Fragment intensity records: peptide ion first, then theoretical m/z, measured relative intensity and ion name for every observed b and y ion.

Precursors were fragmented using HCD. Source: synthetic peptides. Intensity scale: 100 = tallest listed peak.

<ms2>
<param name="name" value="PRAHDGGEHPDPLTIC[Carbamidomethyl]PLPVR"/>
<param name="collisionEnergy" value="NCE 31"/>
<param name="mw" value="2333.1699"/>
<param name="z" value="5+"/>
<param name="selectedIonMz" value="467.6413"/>
<m_z>175.119 186.124 254.161 274.187 289.146 291.192 325.198 371.240 390.508 410.688 422.859 460.553 462.257 479.218 484.324 494.236 527.744 577.284 581.377 585.258 633.784 690.326 691.327 740.850 797.392 820.370 957.429 1169.508</m_z>
<relInt>21 3 1 2 2 6 1 88 28 1 16 4 3 20 8 8 1 11 100 92 21 46 14 17 5 8 12 7</relInt>
<label>"y1" "y3++" "b2" "y2" "b5++" "y5++" "b3" "y3" "b11+++" "b8++" "b12+++" "b13+++" "b4" "b9++" "y4" "b14+++" "b10++" "b5" "y5" "b11++" "b12++" "b13++" "b7" "b14++" "b15++" "b8" "b9" "b11"</label>
</ms2>

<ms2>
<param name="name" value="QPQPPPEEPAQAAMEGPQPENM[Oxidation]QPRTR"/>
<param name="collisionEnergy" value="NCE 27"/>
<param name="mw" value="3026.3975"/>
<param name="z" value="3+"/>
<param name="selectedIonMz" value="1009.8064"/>
<m_z>175.119 226.119 354.177 451.230 572.780 713.846 778.368 903.421 914.925 918.457 978.954 1062.999 1071.510 1127.521 1240.568 1289.095 1337.621 1369.664 1401.650</m_z>
<relInt>4 22 51 4 15 21 4 27 6 4 6 60 5 18 72 88 100 5 9</relInt>
<label>"y1" "b2" "b3" "b4" "y9++" "y12++" "y13++" "b8" "y16++" "y7" "y17++" "y19++" "b10" "y20++" "y22++" "y23++" "y24++" "y11" "y25++"</label>
</ms2>

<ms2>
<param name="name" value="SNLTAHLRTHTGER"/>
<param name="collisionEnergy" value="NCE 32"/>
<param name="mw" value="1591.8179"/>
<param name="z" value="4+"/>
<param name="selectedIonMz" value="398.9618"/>
<m_z>175.119 202.082 231.619 286.151 300.148 304.162 315.166 332.186 350.672 361.183 369.532 393.211 416.214 426.894 428.723 430.562 462.231 464.588 485.265 487.251 553.794 589.313 599.290 639.837 645.339 696.379 700.337</m_z>
<relInt>25 36 3 1 3 2 1 1 2 21 79 37 1 28 19 4 30 12 100 1 87 99 7 76 9 3 10</relInt>
<label>"y1" "b2" "y4++" "y7+++" "y5++" "y2" "b3" "b9+++" "y6++" "y3" "y9+++" "y10+++" "b4" "y11+++" "y7++" "b12+++" "y4" "y12+++" "y8++" "b5" "y9++" "y10++" "y5" "y11++" "b12++" "y12++" "y6"</label>
</ms2>